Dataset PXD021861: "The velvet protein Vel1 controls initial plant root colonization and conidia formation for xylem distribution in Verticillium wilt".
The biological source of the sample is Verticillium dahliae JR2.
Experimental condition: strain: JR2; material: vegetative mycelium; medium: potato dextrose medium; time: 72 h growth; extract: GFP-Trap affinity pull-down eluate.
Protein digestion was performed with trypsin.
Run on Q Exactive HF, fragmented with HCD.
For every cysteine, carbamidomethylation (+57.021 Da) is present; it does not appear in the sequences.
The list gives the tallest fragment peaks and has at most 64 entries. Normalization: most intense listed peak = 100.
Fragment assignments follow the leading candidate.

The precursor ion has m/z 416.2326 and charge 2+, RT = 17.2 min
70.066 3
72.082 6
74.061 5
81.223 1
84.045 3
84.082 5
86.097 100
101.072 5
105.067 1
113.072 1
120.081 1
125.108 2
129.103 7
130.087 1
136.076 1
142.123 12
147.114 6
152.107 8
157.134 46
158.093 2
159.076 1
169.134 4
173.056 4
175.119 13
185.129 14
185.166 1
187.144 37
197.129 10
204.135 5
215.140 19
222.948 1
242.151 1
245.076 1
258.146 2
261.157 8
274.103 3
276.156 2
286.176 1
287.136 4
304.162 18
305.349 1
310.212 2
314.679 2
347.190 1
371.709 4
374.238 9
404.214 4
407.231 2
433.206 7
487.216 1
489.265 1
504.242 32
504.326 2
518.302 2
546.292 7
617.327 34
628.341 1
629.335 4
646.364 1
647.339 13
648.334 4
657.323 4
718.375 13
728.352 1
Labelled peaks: 147.114 is y1 +K | 204.135 is y2 +G | 261.157 is y3 +G | 374.238 is y4 +L | 489.265 is y5 +D | 546.292 is y6 +G | 647.339 is y7 +T | 185.129 is b2 +AL | 286.176 is b3 +T | 628.341 is b7 | 129.103 is y1-H2O | 130.087 is y1-NH3 | 629.335 is y7-H2O | 371.709 is y8-H2O++ | 157.134 is a2 | 407.231 is parent-H2O++ | 159.076 is internal-TG | 173.056 is internal-GD | 274.103 is internal-TGD | 74.061 is immonium T | 84.082 is immonium K-NH3 | 86.097 is immonium L/I
Sequence: ALTGDLGGK
Reliability: 0.98
PTMs: none | Elemental formula: C35H62N10O13 | Intensity explained: 48% | Backbone bonds with an ion: 7 of 8 | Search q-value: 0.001 | Stretches of unproven order: A1-L2
Probable co-eluting peptide: LTIAEER (2+), giving 175.119 is y1 | 215.140 is b2 | 304.162 is y2 | 433.206 is y3 | 504.242 is y4 | 617.327 is y5 | 718.375 is y6